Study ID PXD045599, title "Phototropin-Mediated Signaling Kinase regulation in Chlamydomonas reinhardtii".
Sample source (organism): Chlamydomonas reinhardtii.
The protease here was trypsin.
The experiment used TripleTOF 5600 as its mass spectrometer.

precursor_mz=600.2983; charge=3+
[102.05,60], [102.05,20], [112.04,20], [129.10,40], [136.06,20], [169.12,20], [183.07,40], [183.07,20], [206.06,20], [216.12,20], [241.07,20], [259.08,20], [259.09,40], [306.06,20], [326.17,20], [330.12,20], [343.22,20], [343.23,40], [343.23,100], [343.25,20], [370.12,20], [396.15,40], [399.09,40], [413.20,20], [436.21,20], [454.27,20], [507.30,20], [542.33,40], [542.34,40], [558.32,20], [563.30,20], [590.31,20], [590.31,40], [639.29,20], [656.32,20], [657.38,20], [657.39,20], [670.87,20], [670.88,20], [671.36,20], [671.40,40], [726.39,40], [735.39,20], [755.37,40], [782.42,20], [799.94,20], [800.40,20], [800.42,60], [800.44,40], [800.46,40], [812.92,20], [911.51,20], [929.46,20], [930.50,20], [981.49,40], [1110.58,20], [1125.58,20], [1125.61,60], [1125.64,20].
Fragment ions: 343.23: y3, 454.27: y4-NH3, 542.33: y5, 563.30: y10^2, 670.87: y12^2, 671.36: y6, 735.39: y13^2, 782.42: y7-H2O, 800.42: y7, 929.46: y8, 1125.58: y10
Match: EAEESKPVEEEAQPVK
Est. probability: 0.99
Also possible: none
Chemical formula: C76H123N19O31
Bond coverage: 8 of 15
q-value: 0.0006
Protein match: Heterokaryon incompatibility domain-containing protein (CHLRE_08g358564v5, A0A2K3DGA6)
Location: 736-751
Taxon: Chlamydomonas reinhardtii
Residues the ladder does not order: E1-E3, S5-K6, P7-V8, A12-Q13, P14-K16